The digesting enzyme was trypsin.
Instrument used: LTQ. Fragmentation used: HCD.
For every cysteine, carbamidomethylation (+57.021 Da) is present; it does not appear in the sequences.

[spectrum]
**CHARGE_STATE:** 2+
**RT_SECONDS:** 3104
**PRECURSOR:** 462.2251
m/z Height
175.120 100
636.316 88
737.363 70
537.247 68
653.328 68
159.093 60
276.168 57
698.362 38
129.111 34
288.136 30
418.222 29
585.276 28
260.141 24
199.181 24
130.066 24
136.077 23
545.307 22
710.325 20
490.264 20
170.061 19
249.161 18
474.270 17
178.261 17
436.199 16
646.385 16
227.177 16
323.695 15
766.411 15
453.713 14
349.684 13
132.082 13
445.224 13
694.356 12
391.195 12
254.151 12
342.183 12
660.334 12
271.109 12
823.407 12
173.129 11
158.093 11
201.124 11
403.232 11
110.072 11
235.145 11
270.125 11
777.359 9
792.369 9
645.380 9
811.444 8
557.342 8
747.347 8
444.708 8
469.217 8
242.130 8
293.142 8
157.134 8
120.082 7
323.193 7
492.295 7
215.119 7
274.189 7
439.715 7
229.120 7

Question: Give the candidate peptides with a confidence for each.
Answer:
* WTVTCTR: very strong

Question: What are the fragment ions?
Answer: 175.120: y1, 636.316: y5, 737.363: y6, 537.247: y4, 159.093: immonium W, 276.168: y2, 288.136: b2, 260.141: a2, 436.199: y3, 453.713: parent-NH3²⁺, 173.129: int. TV-CO, 158.093: y1-NH3, 201.124: int. TV, 270.125: b2-H2O
Likely also present: ASIYVDTR (2+), giving 391.195: y3, 490.264: y4, 653.328: y5, 766.411: y6